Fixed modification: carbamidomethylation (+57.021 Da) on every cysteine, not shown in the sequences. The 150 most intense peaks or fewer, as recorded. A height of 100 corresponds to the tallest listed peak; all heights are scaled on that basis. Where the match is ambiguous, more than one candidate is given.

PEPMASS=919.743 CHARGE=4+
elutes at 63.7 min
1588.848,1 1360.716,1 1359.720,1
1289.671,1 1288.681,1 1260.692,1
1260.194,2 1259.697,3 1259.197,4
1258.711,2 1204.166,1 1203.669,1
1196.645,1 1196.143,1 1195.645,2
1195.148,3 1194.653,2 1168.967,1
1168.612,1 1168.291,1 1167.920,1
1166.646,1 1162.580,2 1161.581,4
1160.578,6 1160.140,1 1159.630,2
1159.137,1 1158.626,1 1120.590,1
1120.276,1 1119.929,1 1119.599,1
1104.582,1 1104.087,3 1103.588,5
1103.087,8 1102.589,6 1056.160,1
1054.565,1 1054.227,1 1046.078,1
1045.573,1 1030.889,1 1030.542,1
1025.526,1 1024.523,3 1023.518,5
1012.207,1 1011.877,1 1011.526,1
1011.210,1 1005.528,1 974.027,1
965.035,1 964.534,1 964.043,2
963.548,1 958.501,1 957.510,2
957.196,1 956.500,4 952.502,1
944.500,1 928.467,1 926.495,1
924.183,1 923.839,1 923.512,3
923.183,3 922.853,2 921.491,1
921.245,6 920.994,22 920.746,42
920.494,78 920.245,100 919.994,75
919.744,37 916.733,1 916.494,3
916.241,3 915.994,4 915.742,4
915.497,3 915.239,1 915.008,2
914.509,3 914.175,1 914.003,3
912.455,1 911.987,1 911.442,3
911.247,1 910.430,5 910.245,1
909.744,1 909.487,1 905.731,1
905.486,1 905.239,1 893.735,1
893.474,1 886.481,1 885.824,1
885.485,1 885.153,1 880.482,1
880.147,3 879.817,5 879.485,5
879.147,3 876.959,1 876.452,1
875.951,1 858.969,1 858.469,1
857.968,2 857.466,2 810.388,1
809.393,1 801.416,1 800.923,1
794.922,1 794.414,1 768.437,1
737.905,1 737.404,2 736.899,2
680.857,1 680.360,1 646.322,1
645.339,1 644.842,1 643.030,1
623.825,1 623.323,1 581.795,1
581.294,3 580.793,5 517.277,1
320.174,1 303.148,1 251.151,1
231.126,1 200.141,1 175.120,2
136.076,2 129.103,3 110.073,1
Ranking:
#1 YRAITSAYYRGAVGALLVYDIAKHLTYENVER	99%
Modified residues: none
Chemical formula: C168H259N45O48
Share of listed intensity explained: 74%
Bonds covered: 19 of 31
Observed mass: 3674.943 Da
Stretches of unproven order: Y1-R2, A3-Y8, Y9-R10, G11-V13, G14-A15, N29-E31
Assignments: 175.120 y1, 517.277 y4, 646.322 y5, 809.393 y6, 910.430 y7, 1023.518 y8, 1160.578 y9, 580.793 y9++, 1288.681 y10, 644.842 y10++, 1359.720 y11, 680.360 y11++, 794.414 y13++, 875.951 y14++, 1119.599 y30+++, 320.174 b2, 926.495 b8, 623.323 b10++, 736.899 b13++, 800.923 b15++, 857.466 b16++, 914.003 b17++, 963.548 b18++, 1102.589 b20++, 1194.653 b22++, 1258.711 b23++, 885.153 b24+++, 922.853 b25+++, 303.148 b2-NH3, 905.486 b17-NH3++, 915.239 parent-H2O++++, 915.497 parent-NH3++++, 919.744 parent++++, 200.141 int(AK), 251.151 int(HL), 110.073 imm H, 136.076 imm Y, 581.294 y9++ M+1, 581.795 y9++ M+2, 645.339 y10++ M+1, 680.857 y11++ M+1, 737.404 b13++ M+1, 737.905 b13++ M+2, 794.922 y13++ M+1, 810.388 y6 M+1, 857.968 b16++ M+1, 858.469 b16++ M+2, 858.969 b16++ M+3, 876.452 y14++ M+1, 876.959 y14++ M+2, 885.485 b24+++ M+1, 885.824 b24+++ M+2, 914.509 b17++ M+1, 915.008 b17++ M+2, 915.742 parent-NH3++++ M+1, 915.994 parent-NH3++++ M+2, 916.241 parent-NH3++++ M+3, 919.994 parent++++ M+1, 920.245 parent++++ M+2, 920.494 parent++++ M+3, 923.183 b25+++ M+1, 923.512 b25+++ M+2, 923.839 b25+++ M+3, 964.043 b18++ M+1, 1024.523 y8 M+1, 1025.526 y8 M+2, 1103.087 b20++ M+1, 1103.588 b20++ M+2, 1104.087 b20++ M+3, 1119.929 y30+++ M+1, 1161.581 y9 M+1, 1162.580 y9 M+2, 1195.148 b22++ M+1, 1195.645 b22++ M+2, 1196.143 b22++ M+3, 1360.716 y11 M+1

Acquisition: Biological source: Homo sapiens. The protease used was trypsin. Fragmentation used: HCD.